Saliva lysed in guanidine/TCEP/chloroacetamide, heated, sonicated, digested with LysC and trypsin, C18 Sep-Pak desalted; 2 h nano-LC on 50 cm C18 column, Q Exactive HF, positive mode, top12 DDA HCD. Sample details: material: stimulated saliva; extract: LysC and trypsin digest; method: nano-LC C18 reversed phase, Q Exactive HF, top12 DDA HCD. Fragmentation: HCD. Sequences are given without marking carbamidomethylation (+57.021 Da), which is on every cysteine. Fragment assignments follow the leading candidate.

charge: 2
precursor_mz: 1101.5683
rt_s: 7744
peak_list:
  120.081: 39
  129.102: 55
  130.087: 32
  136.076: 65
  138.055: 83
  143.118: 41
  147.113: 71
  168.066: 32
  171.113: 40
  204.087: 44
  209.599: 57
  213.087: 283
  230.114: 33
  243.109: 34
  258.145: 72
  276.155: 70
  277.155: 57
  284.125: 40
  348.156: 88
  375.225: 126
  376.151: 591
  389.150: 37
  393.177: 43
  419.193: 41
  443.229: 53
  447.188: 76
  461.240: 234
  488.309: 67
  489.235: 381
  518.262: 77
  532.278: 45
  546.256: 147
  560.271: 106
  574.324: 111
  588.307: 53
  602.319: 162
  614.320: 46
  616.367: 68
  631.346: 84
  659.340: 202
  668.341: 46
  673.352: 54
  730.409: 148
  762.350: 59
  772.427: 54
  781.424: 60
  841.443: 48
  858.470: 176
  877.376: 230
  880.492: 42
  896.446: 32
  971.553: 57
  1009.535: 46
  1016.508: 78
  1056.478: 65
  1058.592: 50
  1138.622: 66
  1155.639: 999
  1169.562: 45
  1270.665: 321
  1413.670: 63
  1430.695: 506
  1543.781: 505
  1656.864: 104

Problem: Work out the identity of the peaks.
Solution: 147.113 -> y1 | 276.155 -> y2 | 375.225 -> y3 | 488.309 -> y4 | 616.367 -> y5 | 730.409 -> y6 | 858.470 -> y7 | 971.553 -> y8 | 1058.592 -> y9 | 1155.639 -> y10 | 1270.665 -> y11 | 1430.695 -> y12 | 1543.781 -> y13 | 1656.864 -> y14 | 1016.508 -> y17++ | 171.113 -> b2 | 546.256 -> b5 | 659.340 -> b6 | 772.427 -> b7 | 129.102 -> y1-H2O | 130.087 -> y1-NH3 | 258.145 -> y2-H2O | 841.443 -> y7-NH3 | 1138.622 -> y10-NH3 | 1413.670 -> y12-NH3 | 143.118 -> a2 | 518.262 -> a5 | 631.346 -> a6 | 213.087 -> internal PD | 243.109 -> internal QN | 277.155 -> internal YI | 284.125 -> internal APD | 376.151 -> internal PDY | 389.150 -> internal LCD | 447.188 -> internal APDY | 489.235 -> internal PDYI | 602.319 -> internal PDYIL | 668.341 -> internal PSIQNQ | 762.350 -> internal PDYILC | 136.076 -> imm. Y

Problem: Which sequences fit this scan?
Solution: VAPDYILCDPSIQNQIVEK [0.90]

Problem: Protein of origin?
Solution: Aldehyde dehydrogenase, dimeric NADP-preferring (ALDH3A1, P30838), residues 245 to 263.